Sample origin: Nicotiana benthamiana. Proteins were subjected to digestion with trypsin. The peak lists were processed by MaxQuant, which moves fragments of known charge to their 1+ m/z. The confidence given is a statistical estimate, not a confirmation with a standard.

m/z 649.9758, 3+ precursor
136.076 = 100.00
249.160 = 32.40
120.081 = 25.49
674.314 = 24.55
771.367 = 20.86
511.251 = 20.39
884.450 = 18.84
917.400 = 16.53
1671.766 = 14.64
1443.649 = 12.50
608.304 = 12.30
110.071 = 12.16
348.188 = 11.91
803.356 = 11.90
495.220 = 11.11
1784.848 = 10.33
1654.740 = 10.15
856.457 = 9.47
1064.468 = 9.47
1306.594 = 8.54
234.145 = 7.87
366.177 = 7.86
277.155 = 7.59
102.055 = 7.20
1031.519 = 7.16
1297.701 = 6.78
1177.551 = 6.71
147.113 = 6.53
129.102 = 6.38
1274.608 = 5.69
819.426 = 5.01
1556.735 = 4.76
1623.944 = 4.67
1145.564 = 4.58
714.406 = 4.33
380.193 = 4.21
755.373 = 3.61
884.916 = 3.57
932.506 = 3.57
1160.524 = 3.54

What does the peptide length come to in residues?
Residue count: 15.

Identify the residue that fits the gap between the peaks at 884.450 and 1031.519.
A difference of 147.069 is observed; it matches phenylalanine (F), residue mass 147.068.

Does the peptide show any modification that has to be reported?
The answer is no.

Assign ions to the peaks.
* 136.076 = imm Y
* 249.160 = a_2
* 120.081 = imm F
* 674.314 = y_5
* 771.367 = b_6
* 511.251 = y_4
* 884.450 = b_7
* 917.400 = y_7
* 1671.766 = y_13
* 1443.649 = y_11
* 110.071 = imm H
* 348.188 = y_3
* 803.356 = y_6
* 495.220 = internal-DLHE
* 1784.848 = y_14
* 1654.740 = y_13-NH3
* 856.457 = a_7
* 1064.468 = y_8
* 1306.594 = y_10
* 234.145 = y_2
* 366.177 = internal-DLH
* 277.155 = b_2
* 102.055 = imm E
* 1031.519 = b_8
* 1177.551 = y_9
* 147.113 = y_1
* 129.102 = y_1-H2O
* 1274.608 = b_10
* 1556.735 = y_12
* 1145.564 = b_9
* 380.193 = internal-LHE
* 1160.524 = y_9-NH3

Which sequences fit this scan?
* YLDLHELFNEYYNSK, 99%

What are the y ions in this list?
y1, y2, y3, y4, y5, y6, y7, y8, y9, y10, y11, y12, y13 and y14.

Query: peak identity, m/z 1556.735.
m/z 1556.735 is y_12: the last 12 residues (LHELFNEYYNSK), charge 1+.

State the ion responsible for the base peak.
That's imm Y at m/z 136.076, in other words the immonium ion of tyrosine.